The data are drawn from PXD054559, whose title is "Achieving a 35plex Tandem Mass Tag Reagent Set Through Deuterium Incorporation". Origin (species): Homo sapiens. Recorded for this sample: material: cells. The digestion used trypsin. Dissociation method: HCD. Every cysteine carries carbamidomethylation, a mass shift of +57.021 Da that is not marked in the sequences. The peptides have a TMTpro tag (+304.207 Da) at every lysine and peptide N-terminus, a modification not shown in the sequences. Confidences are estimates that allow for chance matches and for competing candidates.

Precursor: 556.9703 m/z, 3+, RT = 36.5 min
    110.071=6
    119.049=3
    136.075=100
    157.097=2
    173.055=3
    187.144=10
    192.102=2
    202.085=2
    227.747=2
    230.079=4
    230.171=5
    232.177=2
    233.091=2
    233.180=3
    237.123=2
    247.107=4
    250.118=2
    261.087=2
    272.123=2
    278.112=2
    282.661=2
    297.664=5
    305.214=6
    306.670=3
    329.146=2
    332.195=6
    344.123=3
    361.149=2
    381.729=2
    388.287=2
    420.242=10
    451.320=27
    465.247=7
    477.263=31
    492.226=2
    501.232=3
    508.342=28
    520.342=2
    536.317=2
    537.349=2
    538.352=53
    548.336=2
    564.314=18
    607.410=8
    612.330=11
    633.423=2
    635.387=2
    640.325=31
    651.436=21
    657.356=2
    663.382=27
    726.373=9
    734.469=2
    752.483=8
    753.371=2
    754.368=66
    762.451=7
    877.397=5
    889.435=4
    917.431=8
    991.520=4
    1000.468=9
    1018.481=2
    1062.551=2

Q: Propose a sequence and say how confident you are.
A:
  DGYNYTLSK (very likely, 90%)

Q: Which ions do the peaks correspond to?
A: 451.320 y1+; 538.352 y2+; 651.436 y3+; 752.483 y4+; 420.242 b1+; 477.263 b2+; 640.325 b3+; 754.368 b4+; 917.431 b5+; 1018.481 b6+; 520.342 y2-H2O+; 633.423 y3-H2O+; 734.469 y4-H2O+; 1000.468 b6-H2O+; 612.330 a3+; 726.373 a4+; 889.435 a5+; 250.118 YN-CO internal; 278.112 YN internal; 136.075 imm Y; 305.214 cleaved tag

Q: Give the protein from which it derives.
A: Protein S100-A11 (S100A11, P31949), residues 28 to 36.

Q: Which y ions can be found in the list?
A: y1, y2, y3 and y4.

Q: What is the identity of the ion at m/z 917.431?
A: It is b5+ at m/z 917.431: the first 5 residues (DGYNY), charge 1+.